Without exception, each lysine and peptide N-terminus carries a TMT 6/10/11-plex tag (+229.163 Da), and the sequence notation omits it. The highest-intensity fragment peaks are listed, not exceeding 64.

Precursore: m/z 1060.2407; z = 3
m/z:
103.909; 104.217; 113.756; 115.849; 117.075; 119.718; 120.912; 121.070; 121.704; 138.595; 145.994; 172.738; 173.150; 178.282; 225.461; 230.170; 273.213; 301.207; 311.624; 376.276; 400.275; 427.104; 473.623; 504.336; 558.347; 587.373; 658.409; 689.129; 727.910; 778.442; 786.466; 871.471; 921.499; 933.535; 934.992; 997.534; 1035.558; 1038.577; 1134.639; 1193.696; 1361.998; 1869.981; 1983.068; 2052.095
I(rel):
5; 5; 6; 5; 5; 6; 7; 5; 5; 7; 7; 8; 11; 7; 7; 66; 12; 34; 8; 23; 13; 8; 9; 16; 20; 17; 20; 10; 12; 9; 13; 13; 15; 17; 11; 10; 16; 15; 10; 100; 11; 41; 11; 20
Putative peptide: AVTGYKDPYTGEQISLFQAM[Oxidation]QK
Reliability: 0.90
Calculated monoisotopic mass: 3177.6989 Da; Protein's organism: Canis lupus
Fragment ions: 376.276 (y1), 504.336 (y2), 997.534 (y6), 301.207 (b1), 400.275 (b2), 558.347 (b4), 1193.696 (b7), 934.992 (b13^2+), 587.373 (y3-64), 658.409 (y4-64), 786.466 (y5-64), 933.535 (y6-64), 2052.095 (b15-17), 273.213 (a1), 230.170 (whole tag)

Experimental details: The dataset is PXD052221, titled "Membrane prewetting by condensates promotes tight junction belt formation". The sample material stems from Canis lupus familiaris. The digesting enzyme was trypsin. The mass spectrometer was Orbitrap Fusion Lumos.